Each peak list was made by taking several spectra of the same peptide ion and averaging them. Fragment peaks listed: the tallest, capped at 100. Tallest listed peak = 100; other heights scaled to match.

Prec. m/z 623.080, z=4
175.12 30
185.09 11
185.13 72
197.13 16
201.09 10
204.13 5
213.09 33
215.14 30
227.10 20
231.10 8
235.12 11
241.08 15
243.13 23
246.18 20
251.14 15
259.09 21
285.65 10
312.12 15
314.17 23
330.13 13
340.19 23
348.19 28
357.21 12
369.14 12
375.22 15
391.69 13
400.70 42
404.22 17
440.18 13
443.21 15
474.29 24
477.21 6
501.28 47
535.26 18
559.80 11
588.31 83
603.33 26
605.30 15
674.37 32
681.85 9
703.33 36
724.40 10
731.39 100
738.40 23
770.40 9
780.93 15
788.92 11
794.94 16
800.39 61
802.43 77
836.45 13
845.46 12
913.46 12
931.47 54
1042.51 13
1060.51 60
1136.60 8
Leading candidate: ELRELETKHPELITPDSPTQR
How sure: very high
Close rivals: none
Modified residues: none
Share of listed intensity explained: 38%
Bonds covered: 12 of 20
From protein: DNA ligase (ligA, P15042)
Organism: Escherichia coli
What each peak is: 175.12 (y_1) | 215.14 (a_2) | 243.13 (b_2) | 251.14 (y_4(2+)) | 285.65 (y_5-H2O(2+)) | 340.19 (internal PEL) | 391.69 (y_7-H2O(2+)) | 400.70 (y_7(2+)) | 404.22 (y_3) | 501.28 (y_4) | 559.80 (b_9-H2O(2+)) | 588.31 (y_5) | 681.85 (b_11(2+)) | 703.33 (y_6) | 738.40 (b_12(2+)) | 770.40 (b_6) | 794.94 (b_13(2+)) | 800.39 (y_7) | 836.45 (b_14-H2O(2+)) | 845.46 (b_14(2+)) | 1136.60 (b_9)

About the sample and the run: The biological material was derived from Escherichia coli. Fragmentation by HCD.